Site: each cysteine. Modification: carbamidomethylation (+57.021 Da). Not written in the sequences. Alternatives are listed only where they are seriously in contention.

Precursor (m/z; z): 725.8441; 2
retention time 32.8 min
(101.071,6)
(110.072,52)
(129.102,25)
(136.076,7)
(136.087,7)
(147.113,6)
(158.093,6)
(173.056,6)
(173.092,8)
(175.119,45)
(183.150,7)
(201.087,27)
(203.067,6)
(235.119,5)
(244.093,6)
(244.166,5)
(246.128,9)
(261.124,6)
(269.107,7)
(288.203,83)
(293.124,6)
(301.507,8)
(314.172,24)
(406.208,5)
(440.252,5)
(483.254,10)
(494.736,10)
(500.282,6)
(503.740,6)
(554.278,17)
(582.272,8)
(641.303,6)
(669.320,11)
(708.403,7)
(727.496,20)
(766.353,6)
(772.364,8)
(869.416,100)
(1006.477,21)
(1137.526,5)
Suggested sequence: AELMHPYYAAER
Chance of being right: 0.99
Mods: none; Precursor error: +1.8 ppm; Cleavages seen: 6 of 11; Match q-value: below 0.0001
Fragment assignments: 175.12 -> y1 | 772.36 -> y6 | 869.42 -> y7 | 1006.48 -> y8 | 503.74 -> y8²⁺ | 1137.53 -> y9 | 201.09 -> b2 | 314.17 -> b3 | 582.27 -> b5 | 158.09 -> y1-NH3 | 494.74 -> y8-H2O²⁺ | 173.09 -> a2 | 554.28 -> a5 | 235.12 -> int HP | 261.12 -> int PY | 269.11 -> int MH | 110.07 -> Imm-H | 136.08 -> Imm-Y

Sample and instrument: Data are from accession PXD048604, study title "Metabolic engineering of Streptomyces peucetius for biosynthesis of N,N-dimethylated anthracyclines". The sample was sourced from Streptomyces peucetius subsp. caesius. Proteolytic enzyme: trypsin. Instrument used: Q Exactive HF. Fragmentation used: HCD.